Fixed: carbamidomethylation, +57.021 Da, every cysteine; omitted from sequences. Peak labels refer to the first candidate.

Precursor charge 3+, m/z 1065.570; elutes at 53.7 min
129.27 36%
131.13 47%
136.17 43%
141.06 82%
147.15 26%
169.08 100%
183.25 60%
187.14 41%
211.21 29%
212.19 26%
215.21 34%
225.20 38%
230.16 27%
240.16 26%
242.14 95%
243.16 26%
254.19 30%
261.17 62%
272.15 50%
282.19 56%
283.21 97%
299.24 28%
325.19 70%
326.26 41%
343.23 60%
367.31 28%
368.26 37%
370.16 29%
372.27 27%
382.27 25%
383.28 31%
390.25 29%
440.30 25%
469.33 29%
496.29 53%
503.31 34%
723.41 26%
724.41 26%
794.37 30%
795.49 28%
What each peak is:
- 147.15: y1
- 242.14: b2
- 325.19: b3-H2O
- 343.23: b3
- 496.29: y4
- 724.41: y6
Rank 1: LQTLGLTQGTVVTISAEGEDEQKAVEHLVK picked at isotope +1 (possible, 55%)

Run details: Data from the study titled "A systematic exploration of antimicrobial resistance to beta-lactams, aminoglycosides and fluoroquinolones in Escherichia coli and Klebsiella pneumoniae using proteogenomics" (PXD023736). The sample was sourced from Escherichia coli. Sample conditions: material: cell pellet; medium: Mueller-Hinton II broth; time: overnight culture. Proteolysis was carried out with trypsin. How were the spectra acquired? On Orbitrap Fusion Lumos, using HCD. Fragment tolerance: 0.5 m/z.